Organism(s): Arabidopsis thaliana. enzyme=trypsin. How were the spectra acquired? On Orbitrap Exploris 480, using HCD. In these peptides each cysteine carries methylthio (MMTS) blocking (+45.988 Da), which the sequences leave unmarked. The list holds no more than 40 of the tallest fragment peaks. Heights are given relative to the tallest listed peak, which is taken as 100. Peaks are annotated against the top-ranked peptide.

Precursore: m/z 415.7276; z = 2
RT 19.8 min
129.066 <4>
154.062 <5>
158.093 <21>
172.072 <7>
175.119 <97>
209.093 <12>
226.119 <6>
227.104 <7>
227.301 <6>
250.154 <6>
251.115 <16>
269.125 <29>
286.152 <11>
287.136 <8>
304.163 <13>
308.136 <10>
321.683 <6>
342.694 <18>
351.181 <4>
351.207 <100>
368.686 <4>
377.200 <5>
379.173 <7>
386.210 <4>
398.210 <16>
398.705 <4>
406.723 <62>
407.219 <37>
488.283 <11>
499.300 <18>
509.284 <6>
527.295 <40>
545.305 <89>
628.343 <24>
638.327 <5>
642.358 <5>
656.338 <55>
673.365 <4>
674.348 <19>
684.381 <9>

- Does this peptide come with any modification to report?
  No modification to report.

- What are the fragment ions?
  129.07: internal GA; 158.09: y1-NH3; 175.12: y1; 269.13: b2-NH3; 286.15: b2; 287.14: y2-NH3; 304.16: y2; 342.69: y6-NH3(2+); 351.21: y6(2+); 406.72: parent-H2O(2+); 407.22: parent-NH3(2+); 488.28: y4; 499.30: a5; 509.28: b5-H2O; 527.30: b5; 545.31: y5; 628.34: a6; 638.33: b6-H2O; 656.34: b6; 684.38: y6-NH3

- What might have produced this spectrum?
  ERGALER, probability 98%

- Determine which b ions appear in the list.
  b2, b5 and b6.